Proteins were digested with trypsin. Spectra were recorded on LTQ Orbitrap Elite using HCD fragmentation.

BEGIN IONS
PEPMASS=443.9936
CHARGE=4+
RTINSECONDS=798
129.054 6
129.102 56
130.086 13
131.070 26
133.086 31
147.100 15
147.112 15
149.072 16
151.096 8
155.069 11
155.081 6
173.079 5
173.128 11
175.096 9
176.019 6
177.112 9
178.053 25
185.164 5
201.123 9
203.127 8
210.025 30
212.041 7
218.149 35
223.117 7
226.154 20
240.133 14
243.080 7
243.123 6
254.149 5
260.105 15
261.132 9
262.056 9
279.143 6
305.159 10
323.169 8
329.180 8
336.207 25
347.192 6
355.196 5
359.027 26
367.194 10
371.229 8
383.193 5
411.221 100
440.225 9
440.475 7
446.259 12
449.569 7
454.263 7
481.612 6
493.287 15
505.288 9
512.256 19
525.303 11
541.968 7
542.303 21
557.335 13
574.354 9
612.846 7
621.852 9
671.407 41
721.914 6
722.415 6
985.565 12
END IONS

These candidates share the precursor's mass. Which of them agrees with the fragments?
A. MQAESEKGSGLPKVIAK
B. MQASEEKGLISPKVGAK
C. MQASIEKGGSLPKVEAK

MQASIEKGGSLPKVEAK, candidate C. The b and y ion matches total 6 for A, 6 for B and 15 for C.

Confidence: 99%
Assigned peaks: y1-H2O at 129.102, y6 at 671.407, y2 at 218.149, y6++ at 336.207, y10++ at 493.287, y1 at 147.112, b2 at 260.105, y1-NH3 at 130.086, y11++ at 557.335, y10 at 985.565, y4 at 446.259, int PKVEA at 525.303, y2-NH3 at 201.123, y15+++ at 505.288, y12++ at 621.852, y5 at 574.354, int IEK at 371.229, y3-H2O at 329.180, b2-NH3 at 243.080, y12-H2O++ at 612.846, int PKVE at 454.263, y14++ isotope at 722.415, y3 at 347.192, y14+++ at 481.612, y14++ at 721.914, int GSLP at 355.196